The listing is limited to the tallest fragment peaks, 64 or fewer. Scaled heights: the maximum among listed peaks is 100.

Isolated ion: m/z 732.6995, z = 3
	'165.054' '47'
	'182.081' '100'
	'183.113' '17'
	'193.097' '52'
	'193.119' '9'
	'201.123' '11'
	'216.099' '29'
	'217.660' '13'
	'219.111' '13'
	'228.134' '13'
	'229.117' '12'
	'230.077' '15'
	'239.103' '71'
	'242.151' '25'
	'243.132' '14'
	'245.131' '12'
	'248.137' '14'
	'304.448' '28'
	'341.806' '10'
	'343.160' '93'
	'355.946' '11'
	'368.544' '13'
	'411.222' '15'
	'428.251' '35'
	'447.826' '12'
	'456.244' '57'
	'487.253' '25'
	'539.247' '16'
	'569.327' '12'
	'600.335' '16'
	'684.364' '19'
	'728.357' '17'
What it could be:
1) IDNLIDPGSPFLELSQFAGY, 0.90
Mods: none; Molecular formula: C102H150N22O32; Calculated monoisotopic mass: 2195.0787 Da; Explained intensity: 61%; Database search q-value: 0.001; Protein: Methylcrotonoyl-CoA carboxylase beta chain, mitochondrial (MCCC2, Q9HCC0); Protein positions: 87-106; Observed mass: 2195.077 Da
Interpreted peaks:
y1	182.081
b3	343.160
y2	239.103
b4	456.244
a4	428.251
int SQ	216.099
int PFLE	487.253
int PFLEL	600.335
int DN	230.077
int LE	243.132
int FA	219.111
int NL	228.134
b2	229.117
b5	569.327
a2	201.123

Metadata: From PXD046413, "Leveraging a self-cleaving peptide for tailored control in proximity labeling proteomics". Organism of origin: Homo sapiens. Sample conditions: material: cells; extract: streptavidin pull-down of biotinylated proteins. Enzyme: trypsin. Instrument = Q Exactive HF. Fragment peaks have been charge-reduced to 1+ wherever their charge could be determined.